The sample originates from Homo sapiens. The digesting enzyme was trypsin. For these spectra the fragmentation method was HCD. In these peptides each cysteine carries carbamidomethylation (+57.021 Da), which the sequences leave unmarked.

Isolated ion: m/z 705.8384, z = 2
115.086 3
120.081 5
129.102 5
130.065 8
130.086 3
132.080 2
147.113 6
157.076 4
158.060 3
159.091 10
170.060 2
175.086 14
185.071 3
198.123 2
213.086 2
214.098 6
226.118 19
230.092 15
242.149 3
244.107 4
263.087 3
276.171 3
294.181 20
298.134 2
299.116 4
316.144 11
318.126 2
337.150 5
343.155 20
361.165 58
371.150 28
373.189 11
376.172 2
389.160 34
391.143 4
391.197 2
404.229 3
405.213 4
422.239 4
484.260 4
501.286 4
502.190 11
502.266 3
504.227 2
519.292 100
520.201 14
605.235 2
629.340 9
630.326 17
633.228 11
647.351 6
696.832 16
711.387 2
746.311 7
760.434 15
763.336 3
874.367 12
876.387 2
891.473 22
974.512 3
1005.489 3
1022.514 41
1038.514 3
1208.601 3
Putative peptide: W[Oxidation]WMMLQPQFK
Confidence: low, 60%
Close rivals: WW[Oxidation]MMLQPQFK (very low, 35%)
The doubt is over which residue is modified.
Protein match: CMP-N-acetylneuraminate-beta-galactosamide-alpha-2,3-sialyltransferase 2 (ST3GAL2, Q16842)
Protein positions: 111-120
Taxon: Homo sapiens
Peak annotations, taking the likeliest candidate: y(4) at 519.29, a(2) at 361.17, y(8) at 1022.51, b(2) at 389.16, b(2)-18 at 371.15, y(7) at 891.47, y(2) at 294.18, int QP at 226.12, y(5)-17 at 630.33, precursor-18^2 at 696.83, y(6) at 760.43, a(1) at 175.09, b(3) at 520.20, b(6)-18 at 874.37, b(4)-18 at 633.23, b(3)-18 at 502.19, int MLQ at 373.19, Imm-W at 159.09, b(5)-18 at 746.31, y(5) at 647.35, y(1) at 147.11, y(1)-18 at 129.10, Imm-F at 120.08, y(3)-17 at 405.21, y(3) at 422.24, y(2)-18 at 276.17, int MM at 263.09, y(1)-17 at 130.09, y(4)-17 at 502.27, y(8)-17 at 1005.49, y(3)-18 at 404.23, y(9) at 1208.60, int LQ at 242.15, int MML at 376.17, int WM at 318.13, int QP-28 at 198.12, int MMLQ at 504.23